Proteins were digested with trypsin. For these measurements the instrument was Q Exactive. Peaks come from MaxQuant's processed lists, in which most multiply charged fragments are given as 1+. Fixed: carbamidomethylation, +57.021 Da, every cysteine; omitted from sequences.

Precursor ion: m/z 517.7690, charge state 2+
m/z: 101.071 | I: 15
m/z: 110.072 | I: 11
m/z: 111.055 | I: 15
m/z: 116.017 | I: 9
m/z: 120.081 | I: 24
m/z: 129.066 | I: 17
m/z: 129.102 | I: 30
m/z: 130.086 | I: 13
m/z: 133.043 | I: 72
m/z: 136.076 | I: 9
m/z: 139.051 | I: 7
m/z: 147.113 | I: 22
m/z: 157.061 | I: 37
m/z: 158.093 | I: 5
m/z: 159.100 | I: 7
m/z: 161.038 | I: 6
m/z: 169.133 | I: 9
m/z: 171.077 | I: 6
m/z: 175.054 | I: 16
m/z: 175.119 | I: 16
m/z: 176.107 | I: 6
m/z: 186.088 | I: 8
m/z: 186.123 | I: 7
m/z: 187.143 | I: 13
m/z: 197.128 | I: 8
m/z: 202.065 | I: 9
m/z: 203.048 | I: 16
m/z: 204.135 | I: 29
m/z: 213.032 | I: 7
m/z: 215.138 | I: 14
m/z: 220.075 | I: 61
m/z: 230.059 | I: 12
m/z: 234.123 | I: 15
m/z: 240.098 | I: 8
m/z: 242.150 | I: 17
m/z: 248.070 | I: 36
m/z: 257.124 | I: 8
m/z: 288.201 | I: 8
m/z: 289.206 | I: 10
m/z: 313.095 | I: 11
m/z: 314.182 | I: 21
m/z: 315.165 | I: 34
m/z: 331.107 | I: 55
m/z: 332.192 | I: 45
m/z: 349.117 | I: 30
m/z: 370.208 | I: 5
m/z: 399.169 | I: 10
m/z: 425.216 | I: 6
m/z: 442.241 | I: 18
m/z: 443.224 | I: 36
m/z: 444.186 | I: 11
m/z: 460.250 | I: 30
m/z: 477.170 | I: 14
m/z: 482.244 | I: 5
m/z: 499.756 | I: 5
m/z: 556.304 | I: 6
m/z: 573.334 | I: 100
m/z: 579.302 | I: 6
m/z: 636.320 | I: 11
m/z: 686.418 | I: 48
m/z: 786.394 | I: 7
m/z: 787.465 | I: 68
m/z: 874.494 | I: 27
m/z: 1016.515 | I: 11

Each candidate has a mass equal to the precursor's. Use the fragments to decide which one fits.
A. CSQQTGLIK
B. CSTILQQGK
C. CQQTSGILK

Result: B, CSTILQQGK.

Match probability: 99%
Labelled peaks: y5 at 573.334 | a1 at 133.043 | y7 at 787.465 | a2 at 220.075 | b3-H2O at 331.107 | y6 at 686.418 | y3 at 332.192 | b2 at 248.070 | y4-NH3 at 443.224 | y3-NH3 at 315.165 | y1-H2O at 129.102 | y4 at 460.250 | b3 at 349.117 | y2 at 204.135 | y8 at 874.494 | y1 at 147.113 | y3-H2O at 314.182 | y4-H2O at 442.241 | int. LQ at 242.150 | immonium Q at 101.071 | int. TI at 215.138 | y1-NH3 at 130.086 | int. TI-CO at 187.143 | b2-H2O at 230.059 | b4-H2O at 444.186 | int. QQ at 257.124 | int. TI-H2O at 197.128 | int. QG at 186.088 | y2-H2O at 186.123 | y5-NH3 at 556.304 | int. LQQ at 370.208 | int. QG-CO at 158.093